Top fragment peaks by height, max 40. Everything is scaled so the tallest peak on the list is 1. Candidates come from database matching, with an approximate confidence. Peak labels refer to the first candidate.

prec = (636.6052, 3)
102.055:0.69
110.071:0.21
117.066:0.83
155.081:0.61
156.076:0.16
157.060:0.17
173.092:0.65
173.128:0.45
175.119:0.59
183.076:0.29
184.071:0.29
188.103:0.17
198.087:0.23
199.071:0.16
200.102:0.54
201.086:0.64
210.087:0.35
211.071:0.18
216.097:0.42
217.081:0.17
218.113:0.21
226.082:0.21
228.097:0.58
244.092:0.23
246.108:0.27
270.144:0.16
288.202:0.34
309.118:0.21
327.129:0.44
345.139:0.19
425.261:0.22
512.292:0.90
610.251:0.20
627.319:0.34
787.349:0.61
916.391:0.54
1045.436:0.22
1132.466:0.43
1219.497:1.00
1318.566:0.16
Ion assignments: 175.119 y1 +R; 288.202 y2 +L; 425.261 y3 +H; 512.292 y4 +S; 627.319 y5 +D; 787.349 y6 +C(+57.02); 916.391 y7 +E; 1045.436 y8 +E; 1132.466 y9 +S; 1219.497 y10 +S; 610.251 y10++; 1318.566 y11 +V; 246.108 b2 +(+57.02)-ST; 228.097 b2-H2O; 117.066 a1; 218.113 a2; 188.103 int NT-CO; 198.087 int NT-H2O; 199.071 int SE-H2O; 216.097 int NT; 217.081 int SE; 226.082 int EN-H2O; 244.092 int EN; 327.129 int TEN-H2O; 345.139 int TEN; 102.055 imm(E); 110.071 imm(H)
Best hit: (+57.02)-STENTVSSEEC(+57.02)DSHLR, 75%
Measured neutral mass: 1906.794 Da

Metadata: The origin of the sample is Rattus norvegicus. The sample: method: nanoLC-MS/MS, data-dependent acquisition, label-free. Protein digestion was performed with trypsin.